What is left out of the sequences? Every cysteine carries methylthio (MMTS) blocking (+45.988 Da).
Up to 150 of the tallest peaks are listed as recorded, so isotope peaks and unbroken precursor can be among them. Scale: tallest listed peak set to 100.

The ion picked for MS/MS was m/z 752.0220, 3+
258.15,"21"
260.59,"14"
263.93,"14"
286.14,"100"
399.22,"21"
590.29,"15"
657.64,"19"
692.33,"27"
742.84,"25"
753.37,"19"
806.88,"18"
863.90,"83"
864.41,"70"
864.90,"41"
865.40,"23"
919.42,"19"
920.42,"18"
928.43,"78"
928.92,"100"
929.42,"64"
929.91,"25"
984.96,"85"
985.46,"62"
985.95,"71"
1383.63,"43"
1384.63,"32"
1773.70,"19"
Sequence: DGLLENQTPEFFQDVCKPK
Est. probability: 90%
Modified residues: only the fixed ones
Chemical formula: C99H152N24O32S2
Calculated mass: 2253.0446 Da
Precursor error: -0.2 ppm
Intensity explained: 55%
Organism: Homo sapiens
Annotated peaks:
258.15 a3
286.14 b3
399.22 b4
692.33 y11 2+
742.84 y12 2+
806.88 y13 2+
863.90 y14 2+
919.42 y15-H2O 2+
928.43 y15 2+
984.96 y16 2+
985.46 y16 2+ isotope
1383.63 y11
1384.63 y11 isotope

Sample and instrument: Sample origin: Homo sapiens. Recorded for this sample: strain: HEK293T; material: whole-cell lysate; extract: none (whole-cell digest); pool: Control-PEROXO and HA-PEROXO cells combined, high pH fractionated. Digestion: trypsin. The instrument in this experiment was Q Exactive HF-X.